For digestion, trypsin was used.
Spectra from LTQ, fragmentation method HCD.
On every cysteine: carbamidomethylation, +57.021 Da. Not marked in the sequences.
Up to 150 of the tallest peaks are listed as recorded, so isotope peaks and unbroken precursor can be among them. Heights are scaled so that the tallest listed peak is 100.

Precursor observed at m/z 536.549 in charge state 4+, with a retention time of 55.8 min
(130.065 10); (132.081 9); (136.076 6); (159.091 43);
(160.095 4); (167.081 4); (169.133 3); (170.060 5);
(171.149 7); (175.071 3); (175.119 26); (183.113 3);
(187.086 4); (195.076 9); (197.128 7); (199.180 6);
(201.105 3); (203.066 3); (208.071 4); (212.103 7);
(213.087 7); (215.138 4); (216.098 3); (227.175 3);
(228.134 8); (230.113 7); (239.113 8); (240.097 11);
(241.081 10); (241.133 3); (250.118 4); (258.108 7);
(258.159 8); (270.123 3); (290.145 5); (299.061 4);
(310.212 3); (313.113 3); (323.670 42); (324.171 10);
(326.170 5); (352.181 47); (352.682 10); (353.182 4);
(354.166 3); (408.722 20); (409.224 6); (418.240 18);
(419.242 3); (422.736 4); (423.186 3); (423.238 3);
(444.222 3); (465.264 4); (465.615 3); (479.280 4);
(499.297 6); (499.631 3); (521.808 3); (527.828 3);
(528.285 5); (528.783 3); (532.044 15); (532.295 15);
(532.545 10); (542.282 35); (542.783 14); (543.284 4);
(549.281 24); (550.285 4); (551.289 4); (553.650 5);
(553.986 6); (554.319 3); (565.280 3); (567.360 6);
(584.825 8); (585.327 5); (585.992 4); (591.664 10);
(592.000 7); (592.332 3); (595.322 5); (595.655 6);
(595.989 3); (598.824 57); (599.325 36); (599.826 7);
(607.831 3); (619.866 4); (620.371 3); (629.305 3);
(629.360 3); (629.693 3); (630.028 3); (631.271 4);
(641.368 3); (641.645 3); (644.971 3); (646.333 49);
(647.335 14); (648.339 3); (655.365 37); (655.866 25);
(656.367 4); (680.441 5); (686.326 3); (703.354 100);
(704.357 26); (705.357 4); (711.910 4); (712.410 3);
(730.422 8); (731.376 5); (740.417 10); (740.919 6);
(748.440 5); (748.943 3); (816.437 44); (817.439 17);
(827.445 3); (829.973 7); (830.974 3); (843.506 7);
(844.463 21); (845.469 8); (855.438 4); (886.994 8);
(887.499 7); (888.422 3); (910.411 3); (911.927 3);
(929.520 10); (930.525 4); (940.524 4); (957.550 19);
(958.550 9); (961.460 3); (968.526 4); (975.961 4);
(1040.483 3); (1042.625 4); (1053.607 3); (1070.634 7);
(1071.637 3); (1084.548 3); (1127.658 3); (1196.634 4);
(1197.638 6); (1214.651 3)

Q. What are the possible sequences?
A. QEINYTRPVIILGPMKDR
Probability correct: 99%

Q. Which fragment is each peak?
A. 136.076 (imm(Y)) | 169.133 (PV-CO internal) | 175.119 (y1) | 197.128 (PV internal) | 199.180 (II-CO internal) | 227.175 (II internal) | 228.134 (IN internal) | 230.113 (a2) | 240.097 (b2-H2O) | 241.081 (b2-NH3) | 258.108 (b2) | 290.145 (y2) | 310.212 (PVI internal) | 323.670 (y5++) | 324.171 (y5++ 13C) | 352.181 (y6++) | 352.682 (y6++ 13C) | 353.182 (y6++ 13C2) | 354.166 (b3-NH3) | 408.722 (y7++) | 409.224 (y7++ 13C) | 418.240 (y3) | 419.242 (y3 13C) | 444.222 (b7-H2O++) | 465.264 (y8++) | 465.615 (y12+++) | 499.297 (y13+++) | 499.631 (y13+++ 13C) | 521.808 (y9++) | 532.044 (precursor-H2O++++) | 532.295 (precursor-NH3++++) | 532.545 (precursor-NH3++++ 13C) | 542.282 (b9-H2O++) | 542.783 (b9-H2O++ 13C) | 543.284 (b9-H2O++ 13C2) | 549.281 (y4) | 550.285 (y4 13C) | 553.650 (y14+++) | 553.986 (y14+++ 13C) | 554.319 (y14+++ 13C2) | 591.664 (y15+++) | 592.000 (y15+++ 13C) | 592.332 (y15+++ 13C2) | 598.824 (b10-H2O++) | 599.325 (b10-H2O++ 13C) | 599.826 (b10-H2O++ 13C2) | 607.831 (b10++) | 619.866 (y11++) | 620.371 (y11++ 13C) | 629.305 (y5-NH3) | 629.360 (y16+++) | 629.693 (y16+++ 13C) | 630.028 (y16+++ 13C2) | 631.271 (b5-NH3) | 646.333 (y5) | 647.335 (y5 13C) | 648.339 (y5 13C2) | 655.365 (b11-H2O++) | 655.866 (b11-H2O++ 13C) | 656.367 (b11-H2O++ 13C2) | 686.326 (y6-NH3) | 703.354 (y6) | 704.357 (y6 13C) | 705.357 (y6 13C2) | 711.910 (b12-H2O++) | 712.410 (b12-H2O++ 13C) | 740.417 (b13-H2O++) | 740.919 (b13-H2O++ 13C) | 748.440 (y13++) | 748.943 (y13++ 13C) | 816.437 (y7) | 817.439 (y7 13C) | 829.973 (y14++) | 886.994 (y15++) | 887.499 (y15++ 13C) | 888.422 (b7-NH3) | 929.520 (y8) | 930.525 (y8 13C) | 1084.548 (b9-NH3) | 1196.634 (b10-H2O) | 1214.651 (b10)

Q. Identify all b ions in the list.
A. b2 and b10.

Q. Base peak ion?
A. m/z 703.354 is labelled y6, which refers to the last 6 residues (GPMKDR), charge 1+.

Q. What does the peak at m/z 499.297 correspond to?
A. m/z 499.297 is due to y13+++, that is, the last 13 residues (TRPVIILGPMKDR), charge 3+.